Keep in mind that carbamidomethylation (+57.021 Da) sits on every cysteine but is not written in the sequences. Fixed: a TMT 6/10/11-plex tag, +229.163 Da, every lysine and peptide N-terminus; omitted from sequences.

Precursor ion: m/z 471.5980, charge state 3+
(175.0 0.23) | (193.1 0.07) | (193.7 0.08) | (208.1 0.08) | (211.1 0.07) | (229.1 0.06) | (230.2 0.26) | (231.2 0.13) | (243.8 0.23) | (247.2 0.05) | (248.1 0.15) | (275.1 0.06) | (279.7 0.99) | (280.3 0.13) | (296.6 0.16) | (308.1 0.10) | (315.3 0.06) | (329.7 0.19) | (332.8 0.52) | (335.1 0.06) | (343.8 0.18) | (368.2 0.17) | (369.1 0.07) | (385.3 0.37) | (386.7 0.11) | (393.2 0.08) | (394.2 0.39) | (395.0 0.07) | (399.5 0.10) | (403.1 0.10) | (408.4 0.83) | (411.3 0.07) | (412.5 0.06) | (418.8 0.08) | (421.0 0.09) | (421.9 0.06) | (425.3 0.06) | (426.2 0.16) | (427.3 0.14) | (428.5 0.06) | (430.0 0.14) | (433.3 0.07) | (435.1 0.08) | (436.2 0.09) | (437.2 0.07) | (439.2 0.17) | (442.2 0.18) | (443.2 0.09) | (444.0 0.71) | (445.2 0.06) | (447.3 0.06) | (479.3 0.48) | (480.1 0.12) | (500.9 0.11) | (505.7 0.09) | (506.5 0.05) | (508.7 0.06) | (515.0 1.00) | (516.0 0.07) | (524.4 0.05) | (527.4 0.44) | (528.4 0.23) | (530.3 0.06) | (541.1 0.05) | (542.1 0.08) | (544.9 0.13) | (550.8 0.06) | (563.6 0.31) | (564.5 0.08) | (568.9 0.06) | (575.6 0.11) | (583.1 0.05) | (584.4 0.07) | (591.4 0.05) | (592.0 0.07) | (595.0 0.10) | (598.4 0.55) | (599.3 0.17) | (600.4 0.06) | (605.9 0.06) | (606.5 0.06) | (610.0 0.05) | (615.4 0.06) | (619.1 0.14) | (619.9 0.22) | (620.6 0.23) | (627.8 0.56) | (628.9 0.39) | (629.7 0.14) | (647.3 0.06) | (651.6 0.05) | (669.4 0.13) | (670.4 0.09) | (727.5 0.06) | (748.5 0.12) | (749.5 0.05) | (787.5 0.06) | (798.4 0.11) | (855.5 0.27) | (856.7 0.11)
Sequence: RGDGAEAAAPLR 99%
Mods: only the fixed ones | Molecular formula: C56[13C]4H102N19[15N]O19 | Calculated mass: 1411.7735 Da | Precursor error: -0.9 ppm | Explained intensity: 46% | Cleavages seen: 9 of 11 | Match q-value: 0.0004 | Protein's organism: Pelagomonas calceolata | Measured neutral mass: 1411.772 Da
Peak assignments: 175.0 y1, 279.7 b3(2+), 343.8 b5(2+), 368.2 y3-17, 385.3 y3, 408.4 b6(2+), 425.3 b2-18, 444.0 b7(2+), 479.3 b8(2+), 515.0 b9(2+), 527.4 y5, 530.3 a3, 563.6 b10(2+), 598.4 y6, 599.3 y6 M+1, 615.4 b4, 619.9 b11(2+), 669.4 b5-17, 727.5 y7, 798.4 y8, 855.5 y9, 856.7 y9 M+1

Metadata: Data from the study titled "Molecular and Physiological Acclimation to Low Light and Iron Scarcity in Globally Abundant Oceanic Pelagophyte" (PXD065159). Species of origin: Pelagomonas calceolata. Sample details: strain: CCMP1756; material: cells; medium: Aquil synthetic seawater; mixed conditions: iron replete, deplete and resupply at high and low light, day and night, plus pooled reference; fraction: 9. Proteins were proteolysed with trypsin. Spectra from LTQ Orbitrap Velos, fragmentation method CID. MS2 resolution: low (0.5 m/z tolerance).